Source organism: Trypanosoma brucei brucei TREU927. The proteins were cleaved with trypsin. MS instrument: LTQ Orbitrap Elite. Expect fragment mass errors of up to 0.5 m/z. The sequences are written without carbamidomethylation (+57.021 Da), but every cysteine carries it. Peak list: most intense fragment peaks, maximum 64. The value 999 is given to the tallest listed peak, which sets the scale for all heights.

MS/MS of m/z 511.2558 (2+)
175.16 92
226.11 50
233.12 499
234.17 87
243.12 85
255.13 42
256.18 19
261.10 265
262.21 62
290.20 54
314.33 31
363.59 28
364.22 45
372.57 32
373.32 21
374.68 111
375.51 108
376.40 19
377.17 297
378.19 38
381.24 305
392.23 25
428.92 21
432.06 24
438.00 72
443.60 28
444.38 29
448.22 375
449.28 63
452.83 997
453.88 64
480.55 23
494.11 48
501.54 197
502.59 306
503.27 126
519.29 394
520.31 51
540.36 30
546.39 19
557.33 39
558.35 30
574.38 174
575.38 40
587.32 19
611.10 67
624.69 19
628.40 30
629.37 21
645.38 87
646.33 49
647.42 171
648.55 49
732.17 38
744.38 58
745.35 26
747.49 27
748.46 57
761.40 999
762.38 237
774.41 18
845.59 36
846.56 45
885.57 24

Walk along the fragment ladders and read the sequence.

For the precursor at m/z 511.2558 in charge state 2+, the neutral mass is 1020.497 Da.

y ions in order from the C-terminus, measured from water plus a proton (19.018):
y1 175.16: +156.14 = R
y2 290.20: +115.04 = D
y3 377.17: +86.97 = S
y4 448.22: +71.05 = A
y5 519.29: +71.07 = A
y6 647.42: +128.13 = K/Q
y7 761.40: +113.98 = N
Subtracting the last y ion from MH+: 260.10 = a gap, perhaps E + M, or F + L/I, or L/I + M(+15.99), or P + Y

b series, read from the N-terminus, beginning at a proton (1.007):
b2 261.10: +260.09 = a gap, perhaps E + M, or F + L/I, or L/I + M(+15.99), or P + Y
b4 503.27: +242.17 = a gap, perhaps E + L/I, or K/Q + N
b5 574.38: +71.11 = A
b6 645.38: +71.00 = A
Between the last b ion and the whole peptide (MH+ - H2O): 358.11 = a gap, left open

Partial sequence: [gap 260.09]N(K/Q)AASDR.

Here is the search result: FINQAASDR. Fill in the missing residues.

260.09 = FI (calculated 260.152)
The whole peptide comes to 1020.499 Da, against 1020.497 measured.

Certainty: confident, 99%
Interpreted peaks:
- y1, 175.16
- y2, 290.20
- y3, 377.17
- y4, 448.22
- y5, 519.29
- y6, 647.42
- y7, 761.40
- y7^2, 381.24
- b2, 261.10
- b4, 503.27
- b5, 574.38
- b6, 645.38
- y7-17, 744.38
- b2-18, 243.12
- b5-17, 557.33
- b6-17, 628.40
- a2, 233.12
- parent-18^2, 502.59
- y3 13C, 378.19
- y4 13C, 449.28
- y5 13C, 520.31
- b5 13C, 575.38
- y6 13C, 648.55
- y7-17 13C, 745.35
- y7 13C, 762.38